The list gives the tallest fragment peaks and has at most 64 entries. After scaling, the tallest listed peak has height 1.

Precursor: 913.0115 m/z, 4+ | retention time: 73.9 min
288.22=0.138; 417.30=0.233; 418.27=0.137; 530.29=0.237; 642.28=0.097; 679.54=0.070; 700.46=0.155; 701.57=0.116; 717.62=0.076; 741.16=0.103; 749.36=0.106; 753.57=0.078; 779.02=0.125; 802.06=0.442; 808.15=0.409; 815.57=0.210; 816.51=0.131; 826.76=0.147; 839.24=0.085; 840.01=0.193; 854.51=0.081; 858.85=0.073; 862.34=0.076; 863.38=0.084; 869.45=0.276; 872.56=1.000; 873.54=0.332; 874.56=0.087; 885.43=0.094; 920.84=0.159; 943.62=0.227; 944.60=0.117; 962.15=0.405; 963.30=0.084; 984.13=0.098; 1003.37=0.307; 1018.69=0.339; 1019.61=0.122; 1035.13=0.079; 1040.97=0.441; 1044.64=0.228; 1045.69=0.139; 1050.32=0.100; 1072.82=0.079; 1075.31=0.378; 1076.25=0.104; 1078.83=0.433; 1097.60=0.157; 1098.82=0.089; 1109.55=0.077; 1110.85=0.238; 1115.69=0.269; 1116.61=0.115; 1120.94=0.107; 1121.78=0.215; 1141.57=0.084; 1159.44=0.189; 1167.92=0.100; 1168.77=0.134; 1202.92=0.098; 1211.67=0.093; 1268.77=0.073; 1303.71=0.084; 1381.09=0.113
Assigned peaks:
288.22 → y(2)
417.30 → y(3)
530.29 → y(4)
700.46 → y(6)
815.57 → y(7)
872.56 → y(8)
943.62 → y(9)
1044.64 → y(10)
1115.69 → y(11)
840.01 → y(22) 3+
826.76 → b(11) 2+
862.34 → b(12) 2+
962.15 → b(14) 2+
1018.69 → b(15) 2+
1075.31 → b(16) 2+
1110.85 → b(17) 2+
1167.92 → b(18) 2+
1303.71 → b(21) 2+
854.51 → y(8)-H2O
1211.67 → b(19) 2+ or y(12)-NH3
816.51 → y(7) 13C
873.54 → y(8) 13C
944.60 → y(9) 13C
1045.69 → y(10) 13C
1116.61 → y(11) 13C
Top candidate: [iTRAQ8plex]-AAIISAEGDSK[iTRAQ8plex]AAELIANSLATAGDGLIELR [99%]
Mods: an iTRAQ 8-plex tag on the N-terminus and an iTRAQ 8-plex tag on K11
Formula: C144[13C]14H270N42[15N]2O53
Monoisotopic mass: 3648.0195 Da
Error: -0.7 ppm
Matched intensity: 49%
Cleavages seen: 17 of 30
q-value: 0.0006
Order not fixed by the main ion series: A1-D9, S10-K11, A13-E14, S19-L20, G26-L27, L30-R31

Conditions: This one is from Rattus rattus. For digestion, trypsin was used. Fragment spectra were generated by CID and measured on LTQ Orbitrap Velos. Fragment m/z values are accurate only to about 0.5.